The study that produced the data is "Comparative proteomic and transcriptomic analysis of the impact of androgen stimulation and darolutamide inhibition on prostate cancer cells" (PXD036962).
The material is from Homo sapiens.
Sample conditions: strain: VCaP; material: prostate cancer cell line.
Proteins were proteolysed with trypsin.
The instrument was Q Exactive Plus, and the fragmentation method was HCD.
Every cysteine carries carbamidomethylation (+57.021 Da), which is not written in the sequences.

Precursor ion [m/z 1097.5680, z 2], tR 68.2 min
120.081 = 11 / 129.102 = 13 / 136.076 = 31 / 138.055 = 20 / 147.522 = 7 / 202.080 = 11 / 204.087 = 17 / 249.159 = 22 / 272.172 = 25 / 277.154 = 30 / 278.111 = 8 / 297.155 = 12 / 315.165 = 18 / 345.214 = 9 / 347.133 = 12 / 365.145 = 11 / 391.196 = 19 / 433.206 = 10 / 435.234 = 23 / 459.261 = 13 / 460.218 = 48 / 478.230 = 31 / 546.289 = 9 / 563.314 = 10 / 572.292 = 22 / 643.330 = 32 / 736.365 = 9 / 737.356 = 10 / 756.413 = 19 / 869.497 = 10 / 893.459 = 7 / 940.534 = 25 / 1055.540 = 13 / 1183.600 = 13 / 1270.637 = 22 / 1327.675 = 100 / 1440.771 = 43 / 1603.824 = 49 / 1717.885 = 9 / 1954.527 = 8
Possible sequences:
* IYNSIYIGSQDALIAHYPR | 99%
PTMs: none; Elemental formula: C101H152N26O29; Calculated mass: 2193.1219 Da; Explained intensity: 77%; Source protein: Splicing factor 3B subunit 1 (SF3B1, O75533); Protein positions: 1268-1286; Organism: Homo sapiens; Measured neutral mass: 2193.121 Da
Identified fragments: 136.076 = Imm-Y | 202.080 = NS internal | 249.159 = a2 | 272.172 = y2 | 277.154 = b2 | 278.111 = YN internal | 297.155 = NSI-H2O internal | 315.165 = NSI internal | 347.133 = YNS-H2O internal | 365.145 = YNS internal | 391.196 = b3 | 435.234 = y3 | 460.218 = b4-H2O | 478.230 = b4 | 572.292 = y4 | 643.330 = y5 | 736.365 = b6-H2O | 737.356 = b6-NH3 | 756.413 = y6 | 869.497 = y7 | 893.459 = y16-H2O++ | 940.534 = y8 | 1327.675 = y12 | 1440.771 = y13 | 1603.824 = y14